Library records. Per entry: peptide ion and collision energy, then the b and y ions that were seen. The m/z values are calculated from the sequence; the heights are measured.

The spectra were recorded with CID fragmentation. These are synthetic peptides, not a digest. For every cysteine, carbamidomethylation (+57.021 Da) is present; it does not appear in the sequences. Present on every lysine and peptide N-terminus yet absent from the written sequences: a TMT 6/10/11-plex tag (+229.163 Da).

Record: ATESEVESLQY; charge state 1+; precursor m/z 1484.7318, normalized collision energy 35
531.298[0.09] "b3"
618.330[0.07] "b4"
747.372[0.36] "b5"
846.441[0.38] "b6"
975.483[0.65] "b7"
1062.515[0.51] "b8"
1175.599[0.38] "b9"
1303.658[1.00] "b10"

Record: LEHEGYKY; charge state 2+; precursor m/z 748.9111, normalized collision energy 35
343.254[0.29] "b1"
444.737[0.15] "y5++"
472.297[0.73] "b2"
513.266[0.07] "y6++"
539.339[0.40] "y2"
577.788[0.07] "y7++"
609.356[0.38] "b3"
658.374[1.00] "b7++"
702.402[0.14] "y3"
738.398[0.40] "b4"
759.424[0.85] "y4"
795.420[0.11] "b5"
888.466[0.46] "y5"
958.483[0.17] "b6"
1025.525[0.86] "y6"
1154.568[0.37] "y7"

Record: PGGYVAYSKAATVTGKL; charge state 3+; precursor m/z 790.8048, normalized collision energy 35
327.223[0.01] "b1"
373.752[0.02] "y5++"
384.244[0.05] "b2"
441.266[0.07] "b3"
489.360[0.15] "y2"
546.381[0.28] "y3"
604.329[0.27] "b4"
647.429[0.58] "y4"
673.942[0.13] "y9++"
691.398[0.41] "b9++"
703.398[0.32] "b5"
717.458[0.30] "y10++"
726.916[0.49] "b10++"
746.497[1.00] "y5"
762.435[0.98] "b11++"
774.435[0.22] "b6"
798.990[0.17] "y11++"
812.959[0.57] "b12++"
834.508[0.33] "y12++"
847.545[0.45] "y6"
862.493[0.39] "b13++"
884.043[0.24] "y13++"
913.017[0.17] "b14++"
918.582[0.38] "y7"
937.498[0.18] "b7"
941.527[0.10] "b15++"
965.574[0.15] "y14++"
989.619[0.29] "y8"
994.085[0.14] "y15++"
1022.596[0.22] "y16++"
1024.530[0.09] "b8"
1120.156[0.02] "b16++"
1346.877[0.02] "y9"
1381.788[0.02] "b9"
1433.909[0.05] "y10"
1452.825[0.02] "b10"
1523.862[0.01] "b11"
1596.973[0.04] "y11"
1668.010[0.02] "y12"
1723.978[0.01] "b13"

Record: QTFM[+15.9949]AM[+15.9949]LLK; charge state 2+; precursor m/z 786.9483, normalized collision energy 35
358.229[0.79] "b1"
375.243[0.11] "y4++"
376.276[1.00] "y1"
459.276[0.37] "b2"
489.360[0.42] "y2"
602.444[0.37] "y3"
606.345[0.42] "b3"
749.479[0.21] "y4"
753.380[0.21] "b4"
820.516[0.26] "y5"
824.417[0.16] "b5"
967.552[0.16] "y6"
971.453[0.11] "b6"
1084.537[0.21] "b7"
1114.620[0.21] "y7"
1197.621[0.68] "b8"
1215.668[0.42] "y8"